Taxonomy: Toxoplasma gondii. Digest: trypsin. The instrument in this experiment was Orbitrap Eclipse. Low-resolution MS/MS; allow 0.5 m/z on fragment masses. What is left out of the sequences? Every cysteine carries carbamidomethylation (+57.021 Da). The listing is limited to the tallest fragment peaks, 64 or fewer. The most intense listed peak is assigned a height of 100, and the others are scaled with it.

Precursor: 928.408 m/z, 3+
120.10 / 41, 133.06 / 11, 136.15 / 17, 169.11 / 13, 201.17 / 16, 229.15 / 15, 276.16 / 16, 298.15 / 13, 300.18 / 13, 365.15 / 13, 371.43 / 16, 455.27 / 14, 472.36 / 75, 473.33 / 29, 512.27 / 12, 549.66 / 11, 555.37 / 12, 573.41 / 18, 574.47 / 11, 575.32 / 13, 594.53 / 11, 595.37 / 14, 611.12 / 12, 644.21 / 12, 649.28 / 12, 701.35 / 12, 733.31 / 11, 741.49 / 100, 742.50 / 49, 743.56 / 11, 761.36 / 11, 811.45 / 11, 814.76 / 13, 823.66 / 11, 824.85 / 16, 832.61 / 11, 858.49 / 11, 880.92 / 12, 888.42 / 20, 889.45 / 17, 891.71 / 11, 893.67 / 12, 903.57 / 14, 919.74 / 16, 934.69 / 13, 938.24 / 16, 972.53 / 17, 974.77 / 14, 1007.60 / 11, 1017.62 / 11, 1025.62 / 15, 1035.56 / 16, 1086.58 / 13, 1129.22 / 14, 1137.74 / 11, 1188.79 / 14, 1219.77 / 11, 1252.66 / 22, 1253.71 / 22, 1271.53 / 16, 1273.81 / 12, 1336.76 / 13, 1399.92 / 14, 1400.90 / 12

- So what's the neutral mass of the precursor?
  That works out to 2782.202 Da: (m/z − 1.00728) × 3.

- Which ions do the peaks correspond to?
  276.16 -> y2 +EK, 472.36 -> y4 +PV, 573.41 -> y5 +T, 644.21 -> y6 +A, 741.49 -> y7 +P, 371.43 -> y7^2, 888.42 -> y8 +M[Oxidation], 1035.56 -> y9 +F, 1252.66 -> y11 +GC, 229.15 -> b2 +EV, 300.18 -> b3 +A, 938.24 -> b8, 1271.53 -> b11 +M[Oxidation]EG, 455.27 -> y4-NH3, 555.37 -> y5-H2O, 1017.62 -> y9-H2O, 201.17 -> a2, 120.10 -> immonium F, 136.15 -> immonium Y, 473.33 -> y4 13C, 742.50 -> y7 13C, 1253.71 -> y11 13C

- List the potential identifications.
  EVAYCDSLM[Oxidation]EGLFGCFM[Oxidation]PATPVEK (prob. 0.99)

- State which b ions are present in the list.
  b2, b3, b8 and b11.